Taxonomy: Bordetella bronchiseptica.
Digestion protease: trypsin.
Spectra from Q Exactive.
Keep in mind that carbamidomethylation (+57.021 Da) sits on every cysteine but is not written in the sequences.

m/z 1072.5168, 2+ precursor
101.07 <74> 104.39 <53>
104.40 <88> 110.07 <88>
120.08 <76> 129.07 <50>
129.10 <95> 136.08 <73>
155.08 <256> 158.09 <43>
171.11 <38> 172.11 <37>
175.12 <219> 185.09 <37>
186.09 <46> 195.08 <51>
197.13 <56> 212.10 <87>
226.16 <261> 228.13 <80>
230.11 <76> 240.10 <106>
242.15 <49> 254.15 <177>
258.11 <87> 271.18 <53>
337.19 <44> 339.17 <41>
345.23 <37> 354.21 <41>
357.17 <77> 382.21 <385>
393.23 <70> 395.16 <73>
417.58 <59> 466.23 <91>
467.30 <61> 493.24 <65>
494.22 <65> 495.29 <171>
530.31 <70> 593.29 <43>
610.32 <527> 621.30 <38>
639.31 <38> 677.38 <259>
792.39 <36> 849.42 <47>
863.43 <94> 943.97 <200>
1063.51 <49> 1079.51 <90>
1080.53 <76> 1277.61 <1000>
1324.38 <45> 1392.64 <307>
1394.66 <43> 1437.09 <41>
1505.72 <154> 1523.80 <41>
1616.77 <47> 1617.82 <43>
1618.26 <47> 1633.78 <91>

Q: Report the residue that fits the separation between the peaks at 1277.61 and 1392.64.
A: Peak-to-peak difference 115.03; matches aspartate (D), residue mass 115.03.

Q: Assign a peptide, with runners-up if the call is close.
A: QEPGVQLDPTSEADFGQAVR
Confidence in the match: 99%

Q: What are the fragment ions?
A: 101.07 = a1 | 120.08 = F immonium | 155.08 = int(PG) | 158.09 = y1-17 | 171.11 = int(AV) | 175.12 = y1 | 186.09 = int(GQ) | 228.13 = int(VQ) | 230.11 = a2 | 240.10 = b2-18 | 242.15 = int(QL) | 254.15 = int(PGV) | 258.11 = b2 | 345.23 = y3 | 357.17 = int(QLD) | 382.21 = int(PGVQ) | 395.16 = b4-17 | 493.24 = b5-18 | 494.22 = b5-17 | 495.29 = int(PGVQL) | 530.31 = y5 | 610.32 = int(PGVQLD) | 621.30 = b6-18 | 639.31 = b6 | 677.38 = y6 | 792.39 = y7 | 849.42 = b8-18 | 863.43 = y8 | 943.97 = y18(2+) | 1063.51 = precursor-18(2+) | 1079.51 = y10 | 1277.61 = y12 | 1392.64 = y13 | 1505.72 = y14 | 1616.77 = y15-17 | 1633.78 = y15